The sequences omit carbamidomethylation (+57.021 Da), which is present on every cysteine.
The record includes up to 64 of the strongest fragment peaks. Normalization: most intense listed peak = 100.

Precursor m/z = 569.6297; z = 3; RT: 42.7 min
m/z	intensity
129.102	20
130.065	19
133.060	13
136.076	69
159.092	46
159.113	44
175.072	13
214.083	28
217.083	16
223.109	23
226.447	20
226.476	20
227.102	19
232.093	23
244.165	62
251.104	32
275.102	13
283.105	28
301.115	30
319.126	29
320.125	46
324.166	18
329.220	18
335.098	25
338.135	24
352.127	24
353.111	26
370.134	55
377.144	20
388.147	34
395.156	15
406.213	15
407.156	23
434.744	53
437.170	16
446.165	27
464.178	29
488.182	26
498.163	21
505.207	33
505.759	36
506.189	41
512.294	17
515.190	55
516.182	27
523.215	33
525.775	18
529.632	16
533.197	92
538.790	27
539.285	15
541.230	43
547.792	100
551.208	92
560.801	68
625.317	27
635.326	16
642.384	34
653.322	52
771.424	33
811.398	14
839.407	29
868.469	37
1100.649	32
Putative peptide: SVHLTDWPEADVLPK (confidence 90%)
Elemental formula: C78H119N19O24
Monoisotopic mass: 1705.8675 Da
Precursor error: -0.2 ppm
Intensity explained: 23%
Bonds covered: 6 of 14
Neutral mass: 1705.867 Da
Order not fixed by the main ion series: S1-H3, L4-D6, A10-L13, P14-K15
Labelled peaks:
129.102 y1-H2O
159.092 imm. W
159.113 a2
244.165 y2
324.166 b3
434.744 y8^2+
625.317 int(PEADVL)
635.326 b6-H2O
642.384 y6
653.322 b6
771.424 y7
839.407 b7
868.469 y8

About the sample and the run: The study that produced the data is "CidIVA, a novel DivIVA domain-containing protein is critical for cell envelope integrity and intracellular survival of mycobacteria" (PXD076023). The sample: organism: Mycobacterium smegmatis; material: cell lysate immunoprecipitate; treatment: anti-FLAG pull-down; time: 12 h growth. The digesting enzyme was trypsin. Instrument = orbitrap; fragmentation = HCD.